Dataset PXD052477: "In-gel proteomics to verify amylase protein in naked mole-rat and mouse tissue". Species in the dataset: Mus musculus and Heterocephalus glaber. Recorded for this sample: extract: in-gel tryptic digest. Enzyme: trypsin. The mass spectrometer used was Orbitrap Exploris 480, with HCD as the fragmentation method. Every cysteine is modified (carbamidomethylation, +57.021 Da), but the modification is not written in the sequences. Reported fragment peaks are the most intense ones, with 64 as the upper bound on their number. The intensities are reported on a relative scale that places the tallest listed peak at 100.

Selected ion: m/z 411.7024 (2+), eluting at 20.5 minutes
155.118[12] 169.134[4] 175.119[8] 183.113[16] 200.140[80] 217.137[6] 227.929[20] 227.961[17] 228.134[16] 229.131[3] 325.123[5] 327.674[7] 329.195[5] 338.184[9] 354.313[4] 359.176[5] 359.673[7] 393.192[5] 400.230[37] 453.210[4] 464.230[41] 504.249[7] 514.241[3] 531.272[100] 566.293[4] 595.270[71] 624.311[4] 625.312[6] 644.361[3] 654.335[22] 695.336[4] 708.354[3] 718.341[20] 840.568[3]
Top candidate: NLMAM[Oxidation]AR
Match probability: 0.99
Molecular formula: C32H59N11O10S2; Monoisotopic mass: 821.3888 Da; Precursor mass error: +1.8 ppm; Share of listed intensity explained: 66%; Cleavages seen: 5 of 6; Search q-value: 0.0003; Protein: Synaptic vesicle membrane protein VAT-1 homolog (Vat1, Q62465); Precursor neutral mass: 821.390 Da
Matched peaks: 175.119 [y1], 200.140 [a2], 228.134 [b2], 229.131 [y2-NH3], 329.195 [y3-CH4SO], 359.176 [b3], 393.192 [y3], 400.230 [y4-CH4SO], 464.230 [y4], 531.272 [y5-CH4SO], 595.270 [y5], 708.354 [y6]